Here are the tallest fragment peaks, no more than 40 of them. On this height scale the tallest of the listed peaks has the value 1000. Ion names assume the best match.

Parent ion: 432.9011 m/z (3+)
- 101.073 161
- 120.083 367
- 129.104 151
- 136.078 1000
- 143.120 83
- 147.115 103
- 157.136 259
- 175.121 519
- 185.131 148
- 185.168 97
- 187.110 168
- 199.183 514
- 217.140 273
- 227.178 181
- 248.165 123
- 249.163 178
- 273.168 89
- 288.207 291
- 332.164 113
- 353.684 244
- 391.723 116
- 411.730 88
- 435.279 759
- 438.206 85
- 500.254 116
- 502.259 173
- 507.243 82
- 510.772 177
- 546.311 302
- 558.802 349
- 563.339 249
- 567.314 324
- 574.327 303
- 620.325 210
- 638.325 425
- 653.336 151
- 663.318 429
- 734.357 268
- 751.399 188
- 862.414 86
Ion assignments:
immonium Q	101.073
immonium F	120.083
immonium Y	136.078
y1	175.121
a2	249.163
y2	288.207
b5++	332.164
y3	435.279
internal LRDD	500.254
y8-NH3++	502.259
y8++	510.772
y4-NH3	546.311
y9-NH3++	558.802
y4	563.339
y9++	567.314
b5	663.318
b6	734.357
b7	862.414
Matches:
#1 YLRDDAQFIR (confidence 99%)
Mods: none
Chemical formula: C58H89N17O17
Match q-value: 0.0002
Protein: Inosine-5'-monophosphate dehydrogenase (guaB, A0AAW9K2J8)
Location: 458-467
Species: Carnobacterium maltaromaticum
Neutral mass: 1295.681 Da
Residues whose order the peaks leave open: R3-D5

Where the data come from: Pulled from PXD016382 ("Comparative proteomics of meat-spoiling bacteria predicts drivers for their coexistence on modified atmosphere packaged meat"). Conditions of this sample: material: bacterial cells; medium: meat simulation medium; time: exponential growth phase. Protease: trypsin. Run on Q Exactive HF-X, fragmented with HCD.